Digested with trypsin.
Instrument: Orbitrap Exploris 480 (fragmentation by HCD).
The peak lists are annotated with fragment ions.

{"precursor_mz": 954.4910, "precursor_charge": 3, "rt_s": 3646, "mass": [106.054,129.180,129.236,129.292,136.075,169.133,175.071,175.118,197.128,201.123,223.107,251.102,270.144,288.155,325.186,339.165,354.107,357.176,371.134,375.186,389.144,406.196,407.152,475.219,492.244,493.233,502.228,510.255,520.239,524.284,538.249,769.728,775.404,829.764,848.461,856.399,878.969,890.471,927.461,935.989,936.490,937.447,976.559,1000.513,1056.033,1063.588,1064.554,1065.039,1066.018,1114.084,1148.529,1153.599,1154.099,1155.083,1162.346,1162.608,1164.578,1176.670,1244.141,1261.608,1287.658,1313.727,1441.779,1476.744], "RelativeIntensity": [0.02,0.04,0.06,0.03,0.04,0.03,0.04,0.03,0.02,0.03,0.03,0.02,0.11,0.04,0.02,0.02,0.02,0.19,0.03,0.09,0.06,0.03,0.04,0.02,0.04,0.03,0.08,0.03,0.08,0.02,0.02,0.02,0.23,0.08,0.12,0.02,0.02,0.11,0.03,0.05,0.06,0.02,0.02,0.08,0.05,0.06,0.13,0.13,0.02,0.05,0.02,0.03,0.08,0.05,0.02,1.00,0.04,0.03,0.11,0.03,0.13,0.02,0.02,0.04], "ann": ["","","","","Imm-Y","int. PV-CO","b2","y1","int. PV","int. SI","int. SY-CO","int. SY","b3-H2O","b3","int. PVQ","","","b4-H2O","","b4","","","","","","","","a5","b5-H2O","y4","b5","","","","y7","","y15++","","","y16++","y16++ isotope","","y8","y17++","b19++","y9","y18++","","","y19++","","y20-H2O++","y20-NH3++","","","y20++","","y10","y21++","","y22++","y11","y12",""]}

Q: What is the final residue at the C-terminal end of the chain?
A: Arginine (R).

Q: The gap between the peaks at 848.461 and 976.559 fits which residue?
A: For a gap of 128.098, the match is lysine (K), with residue mass 128.095.

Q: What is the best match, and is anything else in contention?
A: SSISYPVQENSEVQHLSKPQVSVYR, probability 90%

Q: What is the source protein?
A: Recombination and DNA strand exchange inhibitor protein (BILFYP9_02645, A0A6N2VIP8, Bacteroides intestinalis), residues 74 to 98 (other genes whose proteins hold it: 2).

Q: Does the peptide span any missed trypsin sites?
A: No, none.

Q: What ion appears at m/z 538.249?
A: m/z 538.249 = b5; the first 5 residues (SSISY), charge 1+.

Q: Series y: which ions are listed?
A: y1, y4, y7, y8, y9, y10, y11, y12, y15, y16, y17, y18, y19, y20, y21 and y22.